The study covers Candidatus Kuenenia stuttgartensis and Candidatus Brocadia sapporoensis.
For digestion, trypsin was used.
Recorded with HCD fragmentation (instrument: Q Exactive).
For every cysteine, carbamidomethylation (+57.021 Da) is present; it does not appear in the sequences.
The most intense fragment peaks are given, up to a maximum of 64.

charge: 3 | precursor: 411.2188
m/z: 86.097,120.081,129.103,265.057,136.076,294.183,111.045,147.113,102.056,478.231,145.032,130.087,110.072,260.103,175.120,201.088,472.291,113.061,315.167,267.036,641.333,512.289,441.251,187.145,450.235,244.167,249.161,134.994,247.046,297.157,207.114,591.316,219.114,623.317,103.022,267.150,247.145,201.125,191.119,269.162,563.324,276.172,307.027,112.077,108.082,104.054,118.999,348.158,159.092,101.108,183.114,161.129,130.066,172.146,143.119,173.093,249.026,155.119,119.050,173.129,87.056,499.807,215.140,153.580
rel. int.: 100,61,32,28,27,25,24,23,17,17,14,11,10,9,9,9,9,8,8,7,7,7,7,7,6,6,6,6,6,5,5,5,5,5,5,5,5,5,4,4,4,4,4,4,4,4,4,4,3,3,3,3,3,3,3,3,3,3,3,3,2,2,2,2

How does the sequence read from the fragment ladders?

Precursor m/z 411.2188, charge 3+, neutral mass 1230.635 Da.

In the y series, reading runs from the C-terminus and begins at water plus a proton (19.018):
y1 147.113: +128.095 = K
y2 294.183: +147.070 = F
y3 441.251: +147.068 = F
y4 512.289: +71.038 = A
y5 641.333: +129.044 = E
Last y ion to MH+: 590.31 = a gap, left open

b series read N-terminus first; origin at a proton (1.007):
b? 315.167: +314.160 = possibly K + W
b? 478.231: +163.064 = Y
b? 591.316: +113.085 = L/I

Together the steps give [gap 314.160]YLEAFFK, with each open stretch written as its mass. Read L as L or I.

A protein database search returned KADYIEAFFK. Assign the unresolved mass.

Gap 314.160 -> KAD (314.159)
Its calculated mass is 1230.628 Da, and the precursor gives 1230.635.

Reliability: 99%
Identified fragments: 86.097 [immonium L/I] | 101.108 [a1] | 102.056 [immonium E] | 120.081 [immonium F] | 129.103 [y1-H2O] | 130.087 [y1-NH3] | 136.076 [immonium Y] | 147.113 [y1] | 172.146 [a2] | 173.093 [internal EA-CO] | 183.114 [b2-NH3] | 191.119 [internal AF-CO] | 201.088 [internal EA] | 219.114 [internal AF] | 276.172 [y2-H2O] | 294.183 [y2] | 297.157 [b3-H2O] | 315.167 [b3] | 348.158 [internal EAF] | 441.251 [y3] | 450.235 [y7-H2O^2] | 478.231 [b4] | 512.289 [y4] | 563.324 [a5] | 591.316 [b5] | 623.317 [y5-H2O] | 641.333 [y5]